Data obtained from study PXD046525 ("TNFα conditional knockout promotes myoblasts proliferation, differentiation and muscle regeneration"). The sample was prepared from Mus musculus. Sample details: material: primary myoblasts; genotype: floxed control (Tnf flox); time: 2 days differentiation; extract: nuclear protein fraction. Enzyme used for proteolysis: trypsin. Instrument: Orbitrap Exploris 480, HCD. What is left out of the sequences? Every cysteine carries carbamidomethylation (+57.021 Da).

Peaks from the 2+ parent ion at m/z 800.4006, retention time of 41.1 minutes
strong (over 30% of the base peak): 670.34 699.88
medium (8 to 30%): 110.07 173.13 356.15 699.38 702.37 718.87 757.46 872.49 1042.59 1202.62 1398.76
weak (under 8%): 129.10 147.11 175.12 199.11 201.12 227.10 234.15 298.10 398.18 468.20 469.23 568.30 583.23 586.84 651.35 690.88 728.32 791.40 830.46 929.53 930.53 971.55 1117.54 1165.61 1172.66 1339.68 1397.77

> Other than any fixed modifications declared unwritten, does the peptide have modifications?
Yes. To report: deamidation on N7.

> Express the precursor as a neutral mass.
Neutral mass = 2 × (m/z − 1.00728) = 1598.787 Da.

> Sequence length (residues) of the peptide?
It has 14 residues.

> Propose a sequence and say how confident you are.
YPHCAVN[+0.9840]GLLVAER
Estimated confidence: 0.99

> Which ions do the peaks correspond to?
110.07 immonium H
175.12 y1
398.18 b3
468.20 int. HCAV
670.34 y12 2+
718.87 y13 2+
728.32 b6
757.46 y7
791.40 prec-H2O 2+
872.49 y8
971.55 y9
1042.59 y10
1202.62 y11
1339.68 y12

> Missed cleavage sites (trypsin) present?
None present.

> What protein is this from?
ER membrane protein complex subunit 8 (Emc8, O70378), residues 21 to 34 (shared; other genes: 2).

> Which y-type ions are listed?
y1, y7, y8, y9, y10, y11, y12 and y13.